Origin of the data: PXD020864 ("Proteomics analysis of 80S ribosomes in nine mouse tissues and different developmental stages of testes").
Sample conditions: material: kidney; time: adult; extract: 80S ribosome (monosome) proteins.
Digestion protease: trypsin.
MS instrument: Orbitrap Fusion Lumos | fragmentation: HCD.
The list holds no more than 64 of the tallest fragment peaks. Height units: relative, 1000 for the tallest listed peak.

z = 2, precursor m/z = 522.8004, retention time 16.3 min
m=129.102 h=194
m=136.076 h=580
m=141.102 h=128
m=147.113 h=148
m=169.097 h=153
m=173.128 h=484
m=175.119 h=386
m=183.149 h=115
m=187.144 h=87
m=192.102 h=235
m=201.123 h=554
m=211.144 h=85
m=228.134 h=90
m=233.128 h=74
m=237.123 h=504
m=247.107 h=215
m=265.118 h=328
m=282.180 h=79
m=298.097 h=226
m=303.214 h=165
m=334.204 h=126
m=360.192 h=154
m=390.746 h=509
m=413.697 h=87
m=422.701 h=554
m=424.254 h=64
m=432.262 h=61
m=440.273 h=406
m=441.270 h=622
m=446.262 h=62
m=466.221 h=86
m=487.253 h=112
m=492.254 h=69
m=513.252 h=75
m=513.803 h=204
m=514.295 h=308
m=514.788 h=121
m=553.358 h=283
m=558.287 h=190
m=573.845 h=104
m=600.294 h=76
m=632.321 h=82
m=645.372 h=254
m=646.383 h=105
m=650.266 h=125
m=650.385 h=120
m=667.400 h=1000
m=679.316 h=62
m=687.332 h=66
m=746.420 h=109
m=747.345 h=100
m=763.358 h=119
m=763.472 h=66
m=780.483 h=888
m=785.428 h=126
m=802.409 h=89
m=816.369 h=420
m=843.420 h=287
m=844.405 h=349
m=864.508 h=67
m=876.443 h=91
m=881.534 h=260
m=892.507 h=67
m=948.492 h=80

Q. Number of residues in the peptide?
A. Number of residues: 8.

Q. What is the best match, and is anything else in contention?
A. YTINIHKR 99%

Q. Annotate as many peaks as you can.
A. 667.400 = y5; 780.483 = y6; 441.270 = y7^2; 136.076 = immonium Y; 390.746 = y6^2; 237.123 = a2; 440.273 = y3; 175.119 = y1; 265.118 = b2; 553.358 = y4; 881.534 = y7; 247.107 = b2-H2O; 303.214 = y2; 360.192 = b3-H2O; 334.204 = y5^2; 228.134 = internal IN; 864.508 = y7-NH3; 432.262 = y7-H2O^2

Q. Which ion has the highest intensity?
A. m/z 667.400: y5, the last 5 residues (NIHKR), charge 1+.

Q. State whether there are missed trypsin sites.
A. Yes, 1: after K7.

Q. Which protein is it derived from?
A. Large ribosomal subunit protein eL31 (Rpl31, P62900), residues 25 to 32.